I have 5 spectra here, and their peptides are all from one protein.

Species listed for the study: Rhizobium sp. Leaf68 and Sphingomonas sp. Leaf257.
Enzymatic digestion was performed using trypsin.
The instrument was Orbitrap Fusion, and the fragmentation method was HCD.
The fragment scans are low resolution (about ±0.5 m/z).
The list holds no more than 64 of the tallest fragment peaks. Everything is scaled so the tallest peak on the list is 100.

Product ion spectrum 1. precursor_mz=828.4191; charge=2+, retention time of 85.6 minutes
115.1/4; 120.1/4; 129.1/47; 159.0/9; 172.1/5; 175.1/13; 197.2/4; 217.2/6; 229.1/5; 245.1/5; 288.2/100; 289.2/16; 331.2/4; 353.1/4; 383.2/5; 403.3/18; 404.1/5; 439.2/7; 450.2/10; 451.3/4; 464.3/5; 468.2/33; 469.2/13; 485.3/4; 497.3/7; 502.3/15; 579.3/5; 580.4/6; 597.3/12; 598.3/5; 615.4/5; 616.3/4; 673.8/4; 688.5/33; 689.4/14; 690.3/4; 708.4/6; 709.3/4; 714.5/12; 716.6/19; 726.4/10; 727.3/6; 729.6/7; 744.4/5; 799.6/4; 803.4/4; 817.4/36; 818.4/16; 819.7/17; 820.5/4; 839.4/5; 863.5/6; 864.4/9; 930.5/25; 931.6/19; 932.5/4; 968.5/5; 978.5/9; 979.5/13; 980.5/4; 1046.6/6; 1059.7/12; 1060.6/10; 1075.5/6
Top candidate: [Gln->pyro-Glu]-QIKDEEIEWVDLR
Match confidence: 99%
Identified fragments:
159.0,immonium W
175.1,y1
197.2,a2
288.2,y2
353.1,b3
403.3,y3
404.1,y3 M+1
450.2,b4-H2O
468.2,b4
469.2,b4 M+1
485.3,y4-NH3
502.3,y4
579.3,b5-H2O
580.4,b5-NH3
597.3,b5
598.3,b5 M+1
688.5,y5
689.4,y5 M+1
708.4,b6-H2O
716.6,y11(2+)
726.4,b6
727.3,b6 M+1
817.4,y6
818.4,y6 M+1
819.7,parent-H2O(2+)
839.4,b7
930.5,y7
931.6,y7 M+1
968.5,b8
1059.7,y8
1060.6,y8 M+1

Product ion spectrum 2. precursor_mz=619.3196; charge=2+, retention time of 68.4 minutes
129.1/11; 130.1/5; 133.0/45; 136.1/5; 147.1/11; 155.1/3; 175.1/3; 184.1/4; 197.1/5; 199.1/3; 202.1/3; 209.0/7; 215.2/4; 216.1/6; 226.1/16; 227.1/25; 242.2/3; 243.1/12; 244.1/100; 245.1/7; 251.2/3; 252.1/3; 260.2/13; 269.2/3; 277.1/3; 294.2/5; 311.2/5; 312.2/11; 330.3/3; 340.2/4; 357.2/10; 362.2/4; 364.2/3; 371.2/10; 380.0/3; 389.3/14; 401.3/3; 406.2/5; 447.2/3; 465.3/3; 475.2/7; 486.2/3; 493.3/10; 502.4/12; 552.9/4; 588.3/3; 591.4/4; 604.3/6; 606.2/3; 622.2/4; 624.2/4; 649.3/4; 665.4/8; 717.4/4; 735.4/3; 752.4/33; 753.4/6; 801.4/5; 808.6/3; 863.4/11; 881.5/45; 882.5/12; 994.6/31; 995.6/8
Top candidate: DQIESYIELK
Match confidence: 99%
Identified fragments:
129.1,y1-H2O
136.1,immonium Y
147.1,y1
216.1,a2
226.1,b2-H2O
227.1,b2-NH3
242.2,y2-H2O
243.1,y2-NH3
244.1,b2
260.2,y2
340.2,b3-NH3
357.2,b3
371.2,y3-H2O
389.3,y3
486.2,b4
502.4,y4
665.4,y5
735.4,y6-NH3
752.4,y6
753.4,y6 M+1
863.4,y7-H2O
881.5,y7
882.5,y7 M+1
994.6,y8
995.6,y8 M+1

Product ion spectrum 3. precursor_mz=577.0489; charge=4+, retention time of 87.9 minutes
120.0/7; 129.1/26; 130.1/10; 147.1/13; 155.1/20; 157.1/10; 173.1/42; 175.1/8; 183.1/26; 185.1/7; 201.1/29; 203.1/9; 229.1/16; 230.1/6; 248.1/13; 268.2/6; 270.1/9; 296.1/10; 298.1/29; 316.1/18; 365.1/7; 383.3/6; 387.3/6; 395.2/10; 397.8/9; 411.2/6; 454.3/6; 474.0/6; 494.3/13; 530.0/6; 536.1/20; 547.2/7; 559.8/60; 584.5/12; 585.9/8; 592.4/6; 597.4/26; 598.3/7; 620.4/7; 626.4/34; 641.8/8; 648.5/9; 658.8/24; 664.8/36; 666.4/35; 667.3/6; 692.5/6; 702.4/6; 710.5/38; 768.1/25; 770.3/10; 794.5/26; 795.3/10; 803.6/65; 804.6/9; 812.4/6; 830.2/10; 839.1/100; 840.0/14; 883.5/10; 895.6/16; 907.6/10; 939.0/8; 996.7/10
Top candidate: EALDSLAADHDFLLKGDVFTK
Match confidence: 99%
Identified fragments:
120.0,immonium F
129.1,y1-H2O
147.1,y1
173.1,a2
183.1,b2-H2O
201.1,b2
248.1,y2
395.2,y3
397.8,y7(2+)
411.2,b4-H2O
454.3,y8(2+)
494.3,y4
536.1,y14(3+)
559.8,y15(3+)
584.5,y10(2+)
597.4,y16(3+)
626.4,y17(3+)
641.8,y11(2+)
664.8,y18(3+)
666.4,y6
667.3,y6 M+1
710.5,y12(2+)
768.1,y13(2+)
794.5,y7
795.3,y7 M+1
803.6,y14(2+)
839.1,y15(2+)
895.6,y16(2+)
907.6,y8
939.0,y17(2+)
996.7,y18(2+)

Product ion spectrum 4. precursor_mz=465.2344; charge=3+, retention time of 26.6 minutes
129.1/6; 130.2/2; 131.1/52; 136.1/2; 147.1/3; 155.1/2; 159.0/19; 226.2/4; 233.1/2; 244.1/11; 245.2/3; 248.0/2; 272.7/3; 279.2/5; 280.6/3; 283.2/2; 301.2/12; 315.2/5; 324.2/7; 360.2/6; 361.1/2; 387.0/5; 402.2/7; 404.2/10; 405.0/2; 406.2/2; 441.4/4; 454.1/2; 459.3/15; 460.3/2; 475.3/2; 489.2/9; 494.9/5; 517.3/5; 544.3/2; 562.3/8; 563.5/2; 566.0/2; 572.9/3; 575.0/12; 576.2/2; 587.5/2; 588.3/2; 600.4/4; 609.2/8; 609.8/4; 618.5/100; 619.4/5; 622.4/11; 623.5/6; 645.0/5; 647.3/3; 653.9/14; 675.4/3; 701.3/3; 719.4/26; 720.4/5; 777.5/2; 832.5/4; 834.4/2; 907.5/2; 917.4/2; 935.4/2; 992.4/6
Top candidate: SASC[Carbamidomethyl]RIPYGTGPK
Match confidence: 99%
Identified fragments:
129.1,y1-H2O
131.1,a2
136.1,immonium Y
147.1,y1
159.0,b2
226.2,y2-H2O
244.1,y2
283.2,y3-H2O
301.2,y3
360.2,y7(2+)
402.2,y4
459.3,y5
460.3,y5 M+1
494.9,y9(2+)
562.3,b5
563.5,b5 M+1
575.0,y10(2+)
618.5,y11(2+)
622.4,y6
653.9,y12(2+)
675.4,b6
701.3,y7-H2O
719.4,y7
720.4,y7 M+1
832.5,y8
935.4,b8
992.4,b9

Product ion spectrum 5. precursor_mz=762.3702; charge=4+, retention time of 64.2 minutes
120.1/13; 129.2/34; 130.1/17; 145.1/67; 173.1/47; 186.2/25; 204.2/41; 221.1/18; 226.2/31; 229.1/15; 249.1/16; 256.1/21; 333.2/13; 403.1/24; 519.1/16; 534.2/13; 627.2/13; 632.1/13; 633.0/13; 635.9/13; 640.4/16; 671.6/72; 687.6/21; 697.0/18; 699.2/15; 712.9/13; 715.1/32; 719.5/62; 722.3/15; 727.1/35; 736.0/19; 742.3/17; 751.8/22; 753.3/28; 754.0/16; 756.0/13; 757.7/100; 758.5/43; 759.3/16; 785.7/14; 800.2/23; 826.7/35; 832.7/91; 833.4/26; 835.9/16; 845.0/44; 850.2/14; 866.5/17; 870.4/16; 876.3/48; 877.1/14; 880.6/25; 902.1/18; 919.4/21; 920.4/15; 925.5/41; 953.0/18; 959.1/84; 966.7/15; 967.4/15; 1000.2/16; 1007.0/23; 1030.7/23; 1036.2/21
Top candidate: TATFMPKPIKEDNGSGMHTHFSIWEGK
Match confidence: 99%
Identified fragments:
120.1,immonium F
129.2,y1-H2O
145.1,a2
173.1,b2
186.2,y2-H2O
204.2,y2
333.2,y3
519.1,y4
719.5,y6
832.7,y22(3+)
866.5,y7
876.3,y23(3+)
902.1,y16(2+)
925.5,y24(3+)
959.1,y25(3+)
966.7,y17(2+)
1030.7,y18(2+)

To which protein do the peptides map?
Glutamine synthetase (glnA, A0A147HXR5, Sphingomonas sanguinis).

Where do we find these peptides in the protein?
QIKDEEIEWVDLR (11-23), TATFMPKPIKEDNGSGMHTHFSIWEGK (254-280), SASCRIPYGTGPK (342-354), EALDSLAADHDFLLKGDVFTK (418-438), DQIESYIELK (439-448).

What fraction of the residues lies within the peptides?
They account for 84 of the protein's 470 residues (18%).